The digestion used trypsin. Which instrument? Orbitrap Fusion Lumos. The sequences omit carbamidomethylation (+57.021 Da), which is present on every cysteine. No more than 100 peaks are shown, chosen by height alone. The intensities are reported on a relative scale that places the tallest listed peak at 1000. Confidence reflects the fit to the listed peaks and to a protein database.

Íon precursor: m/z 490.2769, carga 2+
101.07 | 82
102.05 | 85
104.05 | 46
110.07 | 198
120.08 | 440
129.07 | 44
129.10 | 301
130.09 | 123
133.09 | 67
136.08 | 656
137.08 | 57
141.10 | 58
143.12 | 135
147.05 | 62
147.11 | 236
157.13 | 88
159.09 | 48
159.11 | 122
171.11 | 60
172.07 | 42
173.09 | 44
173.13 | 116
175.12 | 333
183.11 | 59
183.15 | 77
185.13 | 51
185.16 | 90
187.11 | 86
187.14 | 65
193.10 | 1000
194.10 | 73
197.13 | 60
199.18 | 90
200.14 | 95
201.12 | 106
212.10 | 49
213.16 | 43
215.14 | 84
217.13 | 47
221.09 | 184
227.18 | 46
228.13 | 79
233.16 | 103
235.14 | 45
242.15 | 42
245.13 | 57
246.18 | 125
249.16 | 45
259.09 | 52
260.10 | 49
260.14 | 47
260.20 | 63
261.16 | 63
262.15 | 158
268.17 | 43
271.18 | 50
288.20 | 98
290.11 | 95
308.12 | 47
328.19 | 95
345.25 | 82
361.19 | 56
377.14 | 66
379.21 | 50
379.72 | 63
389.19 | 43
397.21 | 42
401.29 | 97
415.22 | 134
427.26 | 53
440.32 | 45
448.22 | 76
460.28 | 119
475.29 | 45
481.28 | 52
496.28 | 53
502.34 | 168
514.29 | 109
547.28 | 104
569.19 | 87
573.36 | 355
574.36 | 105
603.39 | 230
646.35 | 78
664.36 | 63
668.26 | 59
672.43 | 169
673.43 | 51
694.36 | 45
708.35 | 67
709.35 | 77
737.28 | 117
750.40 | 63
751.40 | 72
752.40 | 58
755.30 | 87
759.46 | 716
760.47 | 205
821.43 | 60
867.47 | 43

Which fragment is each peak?
129.10  y1-H2O+
130.09  y1-NH3+
136.08  Y immonium
137.08  Y immonium isotope
147.11  y1+
193.10  a2+
194.10  a2+ isotope
221.09  b2+
246.18  y2+
290.11  b3-H2O+
308.12  b3+
328.19  internal VLD
345.25  y3+
389.19  b4-H2O+
415.22  internal SVLD
427.26  internal VLDV
460.28  y4+
481.28  precursor-H2O++
573.36  y5+
574.36  y5+ isotope
672.43  y6+
673.43  y6+ isotope
759.46  y7+
760.47  y7+ isotope

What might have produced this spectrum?
GYSVLDVVK
Estimated confidence: 99%
Runners-up: n/a

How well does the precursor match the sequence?
The theoretical value, m/z 490.2766, yields a relative error of +0.7 ppm.